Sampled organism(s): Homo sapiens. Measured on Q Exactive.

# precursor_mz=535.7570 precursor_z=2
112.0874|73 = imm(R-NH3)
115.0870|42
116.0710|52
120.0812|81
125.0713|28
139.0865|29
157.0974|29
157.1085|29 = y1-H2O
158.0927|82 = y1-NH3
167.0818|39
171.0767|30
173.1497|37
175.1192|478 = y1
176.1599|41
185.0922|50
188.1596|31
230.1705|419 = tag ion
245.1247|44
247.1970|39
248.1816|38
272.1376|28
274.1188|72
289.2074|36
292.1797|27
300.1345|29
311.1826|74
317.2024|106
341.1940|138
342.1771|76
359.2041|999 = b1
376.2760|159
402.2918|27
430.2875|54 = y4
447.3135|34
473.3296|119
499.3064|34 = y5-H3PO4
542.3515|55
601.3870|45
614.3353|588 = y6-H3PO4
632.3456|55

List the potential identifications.
- [+229.1629]-EDS[+79.9663]ALAR [90%]
- [+229.1629]-SLS[+79.9663]DPSR [5%]
Different peptides fit this precursor.

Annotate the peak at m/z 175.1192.
Assignment for m/z 175.1192: y1, i.e. the last residue (R), charge 1+.

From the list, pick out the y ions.
y1 and y4.

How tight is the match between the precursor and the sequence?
-1.3 ppm, based on a calculated m/z of 535.7577.